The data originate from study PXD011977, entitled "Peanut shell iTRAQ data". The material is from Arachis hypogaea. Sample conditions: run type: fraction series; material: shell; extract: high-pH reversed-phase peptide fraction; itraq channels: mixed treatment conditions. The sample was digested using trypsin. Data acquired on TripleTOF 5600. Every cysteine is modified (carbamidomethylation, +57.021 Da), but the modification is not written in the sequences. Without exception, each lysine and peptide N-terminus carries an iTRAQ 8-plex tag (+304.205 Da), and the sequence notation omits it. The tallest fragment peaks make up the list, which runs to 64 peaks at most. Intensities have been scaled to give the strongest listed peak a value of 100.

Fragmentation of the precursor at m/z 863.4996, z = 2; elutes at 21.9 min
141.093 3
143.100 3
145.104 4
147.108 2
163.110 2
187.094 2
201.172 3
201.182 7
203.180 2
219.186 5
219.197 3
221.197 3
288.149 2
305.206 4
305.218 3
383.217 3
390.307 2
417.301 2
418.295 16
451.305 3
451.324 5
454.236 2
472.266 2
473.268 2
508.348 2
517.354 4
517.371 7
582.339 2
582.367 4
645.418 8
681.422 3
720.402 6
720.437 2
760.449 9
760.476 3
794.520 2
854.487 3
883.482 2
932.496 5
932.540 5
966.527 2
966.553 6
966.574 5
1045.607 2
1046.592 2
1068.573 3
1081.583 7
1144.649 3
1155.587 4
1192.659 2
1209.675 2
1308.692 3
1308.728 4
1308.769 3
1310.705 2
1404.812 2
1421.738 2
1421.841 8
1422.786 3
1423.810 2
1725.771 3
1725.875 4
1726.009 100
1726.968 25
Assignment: IVQN(+0.98)GDIVMK
Estimated confidence: 0.99
Calculated mass: 1724.9956 Da
Backbone bonds with an ion: 8 of 9
Observed mass: 1724.985 Da
Stretches of unproven order: G5-D6
Fragment ions: 390.307 (a1) | 418.295 (b1) | 451.324 (y1) | 517.371 (b2) | 582.367 (y2) | 645.418 (b3) | 681.422 (y3) | 760.449 (b4) | 794.520 (y4) | 854.487 (prec-H2O++) | 932.496 (b6) | 966.553 (y6) | 1081.583 (y7) | 1144.649 (b8) | 1308.728 (y9) | 1726.009 (prec)